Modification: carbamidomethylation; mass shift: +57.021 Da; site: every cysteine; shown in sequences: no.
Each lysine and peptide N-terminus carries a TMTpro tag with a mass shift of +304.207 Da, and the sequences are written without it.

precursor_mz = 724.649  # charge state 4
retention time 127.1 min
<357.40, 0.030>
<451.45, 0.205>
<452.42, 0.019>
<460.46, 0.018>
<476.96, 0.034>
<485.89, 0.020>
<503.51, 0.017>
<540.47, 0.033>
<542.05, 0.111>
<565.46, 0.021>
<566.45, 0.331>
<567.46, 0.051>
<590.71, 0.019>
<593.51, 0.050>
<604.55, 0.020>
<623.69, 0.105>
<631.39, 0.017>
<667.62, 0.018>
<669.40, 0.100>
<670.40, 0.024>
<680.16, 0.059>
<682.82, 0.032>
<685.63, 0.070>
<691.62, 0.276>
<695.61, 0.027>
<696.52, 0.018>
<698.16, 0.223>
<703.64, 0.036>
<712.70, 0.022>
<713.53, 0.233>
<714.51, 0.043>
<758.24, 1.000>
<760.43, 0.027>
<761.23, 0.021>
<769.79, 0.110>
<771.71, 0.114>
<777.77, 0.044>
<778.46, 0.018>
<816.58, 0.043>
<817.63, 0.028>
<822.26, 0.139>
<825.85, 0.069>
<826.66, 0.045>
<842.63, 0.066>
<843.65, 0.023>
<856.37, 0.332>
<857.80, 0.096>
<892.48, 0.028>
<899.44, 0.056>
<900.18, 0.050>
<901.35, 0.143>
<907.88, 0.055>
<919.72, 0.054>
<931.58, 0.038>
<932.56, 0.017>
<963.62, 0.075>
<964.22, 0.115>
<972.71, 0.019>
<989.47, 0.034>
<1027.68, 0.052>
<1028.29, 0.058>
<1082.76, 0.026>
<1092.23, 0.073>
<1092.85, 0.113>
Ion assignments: 451.45: y1 | 452.42: y1 M+1 | 542.05: b7++ | 566.45: y2 | 567.46: y2 M+1 | 623.69: b8++ | 680.16: b9++ | 685.63: b4-H2O | 691.62: y9++ | 703.64: b4 | 713.53: y3 | 714.51: y3 M+1 | 758.24: b10++ | 769.79: y10++ | 842.63: y4 | 843.65: y4 M+1 | 856.37: b12++ | 907.88: y12++ | 919.72: b6 | 963.62: b14++ | 1027.68: b15++ | 1082.76: b7 | 1092.23: b16++
Call: VVTVSEYYLRPVSQQEFDK (99%)
Modifications: only the fixed ones | Theoretical neutral mass: 2894.5675 Da | Cleavages seen: 12 of 18 | From protein: G-patch domain and KOW motifs-containing protein (GPKOW, Q92917) | Observed mass: 2894.567 Da

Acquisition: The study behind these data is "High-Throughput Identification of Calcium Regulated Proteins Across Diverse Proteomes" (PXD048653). Organism(s): Homo sapiens. Proteome integral solubility alteration (PISA) thermal stability assays were used to find proteins whose thermostability changes with calcium, across human cell lysate, yeast lysate and mouse mitochondria. In these runs, HEK293T lysates treated with EGTA, calcium, magnesium or calcium plus magnesium were heated over a 42-62 °C gradient, and the soluble fractions were TMTpro-multiplexed and fractionated. Experimental condition: strain: HEK293T; material: cell lysate, soluble fraction after heating; treatment: thermal gradient 42-62 °C (PISA). The protease used was trypsin. Acquisition details: instrument Orbitrap Eclipse, fragmentation CID. Fragments were measured at unit resolution, so match them within 0.5 m/z.